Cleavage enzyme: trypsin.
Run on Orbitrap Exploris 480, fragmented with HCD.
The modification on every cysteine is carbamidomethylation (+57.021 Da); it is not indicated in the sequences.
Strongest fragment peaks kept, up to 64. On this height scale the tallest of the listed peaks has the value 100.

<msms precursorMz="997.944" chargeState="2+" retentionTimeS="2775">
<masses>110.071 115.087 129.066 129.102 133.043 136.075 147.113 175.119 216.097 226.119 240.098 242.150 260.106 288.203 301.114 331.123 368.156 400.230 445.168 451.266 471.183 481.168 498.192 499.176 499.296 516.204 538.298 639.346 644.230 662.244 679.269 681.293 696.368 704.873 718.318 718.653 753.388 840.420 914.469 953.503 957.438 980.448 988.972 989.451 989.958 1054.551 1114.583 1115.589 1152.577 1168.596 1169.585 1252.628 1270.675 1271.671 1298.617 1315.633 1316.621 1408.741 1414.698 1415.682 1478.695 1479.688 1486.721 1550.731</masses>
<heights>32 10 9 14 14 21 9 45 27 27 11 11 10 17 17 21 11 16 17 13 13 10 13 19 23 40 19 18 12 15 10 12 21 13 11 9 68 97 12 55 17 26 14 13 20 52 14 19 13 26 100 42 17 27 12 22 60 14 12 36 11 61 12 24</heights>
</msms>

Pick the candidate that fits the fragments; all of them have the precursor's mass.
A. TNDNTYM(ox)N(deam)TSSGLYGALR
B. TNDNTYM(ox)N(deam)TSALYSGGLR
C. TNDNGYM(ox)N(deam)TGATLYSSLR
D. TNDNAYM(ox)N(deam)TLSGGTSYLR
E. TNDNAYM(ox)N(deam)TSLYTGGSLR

D. Looking at matched b and y ions, we get 6 for A, 6 for B, 6 for C, 18 for D and 14 for E.

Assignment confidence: 0.95
Peak annotations: {"y11": 1169.585, "y8": 840.420, "y7": 753.388, "y13": 1479.688, "y12": 1316.621, "y9": 953.503, "y10": 1054.551, "y1": 175.119, "b5": 516.204, "y13-CH4SO": 1415.682, "b2": 216.097, "Y immonium": 136.075, "b3": 331.123, "y6": 696.368, "b5-NH3": 499.176, "y4": 538.298, "y5": 639.346, "y2": 288.203, "b4": 445.168, "internal DNA": 301.114, "b6-NH3": 662.244, "b5-H2O": 498.192, "y3": 451.266, "y14-CH4SO": 1486.721, "b6": 679.269}